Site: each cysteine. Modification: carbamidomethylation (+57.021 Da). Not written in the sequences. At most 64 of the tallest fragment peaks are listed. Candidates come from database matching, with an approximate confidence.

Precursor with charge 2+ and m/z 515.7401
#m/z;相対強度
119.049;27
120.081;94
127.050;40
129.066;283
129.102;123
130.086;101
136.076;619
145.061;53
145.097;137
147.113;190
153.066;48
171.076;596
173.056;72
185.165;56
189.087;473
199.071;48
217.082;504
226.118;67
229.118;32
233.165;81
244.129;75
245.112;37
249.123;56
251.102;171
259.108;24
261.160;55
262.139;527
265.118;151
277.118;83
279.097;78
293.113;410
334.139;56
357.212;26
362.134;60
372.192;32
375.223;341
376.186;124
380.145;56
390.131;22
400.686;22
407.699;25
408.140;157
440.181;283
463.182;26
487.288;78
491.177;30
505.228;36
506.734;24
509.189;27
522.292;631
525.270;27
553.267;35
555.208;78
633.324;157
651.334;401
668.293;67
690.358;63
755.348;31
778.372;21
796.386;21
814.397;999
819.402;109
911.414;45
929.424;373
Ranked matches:
1. TDYEFLDK [99%]
Chemical formula: C47H67N9O17
Calculated monoisotopic mass: 1029.4655 Da
Error: +0.2 ppm
Cleavages seen: 7 of 7
Source protein: Protein-lysine methyltransferase METTL21C (METTL21C, Q5VZV1)
Position in protein: 229-236
Organism: Homo sapiens
What each peak is:
120.08	imm F
129.10	y1-H2O+
130.09	y1-NH3+
136.08	imm Y
147.11	y1+
189.09	a2+
199.07	b2-H2O+
217.08	b2+
229.12	int. LD
233.17	int. FL-CO
244.13	y2-H2O+
245.11	y2-NH3+
249.12	int. EF-CO
251.10	int. DY-CO
259.11	int. EF-H2O
261.16	int. FL
262.14	y2+
265.12	int. YE-CO
277.12	int. EF
279.10	int. DY
293.11	int. YE
357.21	y3-H2O+
362.13	b3-H2O+
375.22	y3+
376.19	int. FLD
380.15	b3+
390.13	int. DYE-H2O
407.70	y6++
408.14	int. DYE
440.18	int. YEF
491.18	b4-H2O+
505.23	int. EFLD
506.73	parent-H2O++
509.19	b4+
522.29	y4+
553.27	int. YEFL
555.21	int. DYEF
633.32	y5-H2O+
651.33	y5+
796.39	y6-H2O+
814.40	y6+
911.41	y7-H2O+
929.42	y7+

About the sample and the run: Organism(s): Homo sapiens. Tandem mass spectra were obtained by HCD.